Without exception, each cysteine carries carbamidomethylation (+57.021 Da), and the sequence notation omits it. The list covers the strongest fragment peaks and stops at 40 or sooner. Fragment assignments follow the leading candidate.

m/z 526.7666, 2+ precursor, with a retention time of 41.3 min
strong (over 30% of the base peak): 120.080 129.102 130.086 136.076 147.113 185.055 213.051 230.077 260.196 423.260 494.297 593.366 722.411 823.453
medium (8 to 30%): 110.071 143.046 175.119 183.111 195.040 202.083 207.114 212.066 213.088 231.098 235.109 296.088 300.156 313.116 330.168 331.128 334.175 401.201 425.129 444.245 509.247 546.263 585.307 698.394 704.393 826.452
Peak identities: {"y1 +K": 147.113, "y2 +L": 260.196, "y3 +Y": 423.260, "y4 +A": 494.297, "y5 +V": 593.366, "y6 +E": 722.411, "y7 +T": 823.453, "b2 +DN": 230.077, "b3 +T": 331.128, "y1-H2O": 129.102, "y1-NH3": 130.086, "y6-H2O": 704.393, "b2-H2O": 212.066, "b2-NH3": 213.051, "b3-H2O": 313.116, "a2": 202.083, "int(AY-CO)": 207.114, "int(TE-H2O)": 213.088, "int(TE)": 231.098, "int(AY)": 235.109, "int(EVA)": 300.156, "int(TEV)": 330.168, "int(VAY)": 334.175, "int(TEVA)": 401.201, "imm(Y)": 136.076}
Best match: DNTEVAYLK
Certainty: confident
Modified residues: none
Monoisotopic mass: 1051.5186 Da
Mass error: +0.1 ppm
Explained intensity: 76%
Bond coverage: 7 of 8
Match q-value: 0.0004
From protein: Insulin-degrading enzyme (IDE, P14735)
Position in protein: 921-929
Protein's organism: Homo sapiens
Measured neutral mass: 1051.519 Da
Residues the ladder does not order: D1-N2

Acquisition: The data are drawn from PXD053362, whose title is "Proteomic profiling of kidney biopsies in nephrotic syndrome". The sample was obtained from Homo sapiens. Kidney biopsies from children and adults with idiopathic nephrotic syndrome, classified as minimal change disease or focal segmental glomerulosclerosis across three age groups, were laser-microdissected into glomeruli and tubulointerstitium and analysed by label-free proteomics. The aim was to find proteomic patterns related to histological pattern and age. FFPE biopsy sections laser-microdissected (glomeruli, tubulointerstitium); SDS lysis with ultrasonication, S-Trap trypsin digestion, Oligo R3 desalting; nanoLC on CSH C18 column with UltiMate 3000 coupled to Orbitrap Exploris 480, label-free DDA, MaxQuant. Experimental condition: material: laser-microdissected kidney biopsy tissue (FFPE); clinical group: idiopathic nephrotic syndrome. Digest: trypsin. Setup: Orbitrap Exploris 480, HCD.